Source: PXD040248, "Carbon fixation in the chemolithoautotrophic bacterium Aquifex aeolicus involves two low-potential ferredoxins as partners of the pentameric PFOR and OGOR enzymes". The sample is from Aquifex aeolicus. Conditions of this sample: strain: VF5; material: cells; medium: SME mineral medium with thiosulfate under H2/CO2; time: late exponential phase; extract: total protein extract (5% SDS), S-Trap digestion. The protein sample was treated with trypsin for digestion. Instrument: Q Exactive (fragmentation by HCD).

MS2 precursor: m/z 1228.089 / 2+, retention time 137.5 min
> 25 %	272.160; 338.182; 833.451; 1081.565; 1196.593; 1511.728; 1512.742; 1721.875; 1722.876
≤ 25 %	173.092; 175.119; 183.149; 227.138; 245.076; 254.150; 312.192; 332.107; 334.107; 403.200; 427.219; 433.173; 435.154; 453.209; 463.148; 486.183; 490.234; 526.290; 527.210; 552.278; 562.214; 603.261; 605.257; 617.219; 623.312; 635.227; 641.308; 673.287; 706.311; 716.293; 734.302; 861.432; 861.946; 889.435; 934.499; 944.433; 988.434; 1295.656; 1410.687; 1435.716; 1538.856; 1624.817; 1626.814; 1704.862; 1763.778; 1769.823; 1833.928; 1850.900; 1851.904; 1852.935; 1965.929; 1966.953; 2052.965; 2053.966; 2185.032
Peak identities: 175.119 (y1), 338.182 (y2), 453.209 (y3), 552.278 (y4), 623.312 (y5), 833.451 (y7), 934.499 (y8), 1081.565 (y9), 1196.593 (y10), 1295.656 (y11), 1410.687 (y12), 1511.728 (y13), 1624.817 (y14), 1721.875 (y15), 861.432 (y15²⁺), 1850.900 (y16), 1965.929 (y17), 2052.965 (y18), 173.092 (b2), 272.160 (b3), 403.200 (b4), 490.234 (b5), 605.257 (b6), 734.302 (b7), 944.433 (b9), 1704.862 (y15-NH3), 254.150 (b3-H2O), 716.293 (b7-H2O), 706.311 (a7), 245.076 (internal-DE), 312.192 (internal-PIT), 332.107 (internal-SDE), 334.107 (internal-MSD), 427.219 (internal-PITD), 433.173 (internal-VMSD), 463.148 (internal-MSDE), 641.308 (internal-PITDVD), 1512.742 (y13 isotope), 1722.876 (y15 isotope), 1851.904 (y16 isotope), 2053.966 (y18 isotope)
Putative peptide: TAVMSDEPITDVDFTPLAVDYR (almost certain, 99%)
Elemental formula: C108H167N25O38S; Explained intensity: 86%; Observed mass: 2454.163 Da; Order not fixed by the main ion series: T1-A2, P16-L17